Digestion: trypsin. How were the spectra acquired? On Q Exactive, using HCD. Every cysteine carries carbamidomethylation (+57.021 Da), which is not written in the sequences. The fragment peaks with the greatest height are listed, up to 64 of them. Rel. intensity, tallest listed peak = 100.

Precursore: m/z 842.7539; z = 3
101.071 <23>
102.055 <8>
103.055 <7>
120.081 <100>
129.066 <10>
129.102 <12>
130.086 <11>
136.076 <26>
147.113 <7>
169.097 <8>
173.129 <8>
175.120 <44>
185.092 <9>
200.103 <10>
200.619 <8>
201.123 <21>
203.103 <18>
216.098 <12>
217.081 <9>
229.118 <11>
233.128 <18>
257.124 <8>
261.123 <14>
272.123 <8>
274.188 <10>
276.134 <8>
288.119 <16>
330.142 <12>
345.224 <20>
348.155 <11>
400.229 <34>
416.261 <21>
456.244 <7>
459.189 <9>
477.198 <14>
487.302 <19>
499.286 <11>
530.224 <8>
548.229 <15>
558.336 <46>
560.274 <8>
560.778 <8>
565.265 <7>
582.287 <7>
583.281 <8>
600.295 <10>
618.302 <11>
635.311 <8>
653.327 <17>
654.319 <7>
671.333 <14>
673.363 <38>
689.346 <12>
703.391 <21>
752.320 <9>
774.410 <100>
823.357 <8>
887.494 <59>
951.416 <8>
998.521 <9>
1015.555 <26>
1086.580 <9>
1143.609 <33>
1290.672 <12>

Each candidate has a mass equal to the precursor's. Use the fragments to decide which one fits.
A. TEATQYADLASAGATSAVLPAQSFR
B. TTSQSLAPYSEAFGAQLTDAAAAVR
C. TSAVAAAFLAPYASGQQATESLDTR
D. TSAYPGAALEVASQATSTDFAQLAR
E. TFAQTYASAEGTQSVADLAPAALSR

B fits best. b and y ions with a match: 2 for A, 15 for B, 1 for C, 3 for D and 1 for E.

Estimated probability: 99%
Peak annotations: 175.120 (y1 +R); 274.188 (y2 +V); 345.224 (y3 +A); 416.261 (y4 +A); 487.302 (y5 +A); 558.336 (y6 +A); 673.363 (y7 +D); 774.410 (y8 +T); 887.494 (y9 +L); 1015.555 (y10 +Q); 1086.580 (y11 +A); 1143.609 (y12 +G); 1290.672 (y13 +F); 203.103 (b2 +TT); 689.346 (b7); 998.521 (y10-NH3); 185.092 (b2-H2O); 272.123 (b3-H2O); 600.295 (b6-H2O); 671.333 (b7-H2O); 129.066 (int GA); 169.097 (int AP); 173.129 (int SL-CO); 200.103 (int AQ); 201.123 (int SL); 216.098 (int SQ); 217.081 (int SE); 233.128 (int PY-CO); 257.124 (int GAQ); 261.123 (int PY); 276.134 (int AFG); 288.119 (int SEA); 330.142 (int PYS-H2O); 348.155 (int PYS); 477.198 (int PYSE); 101.071 (imm. Q); 102.055 (imm. E); 120.081 (imm. F); 136.076 (imm. Y)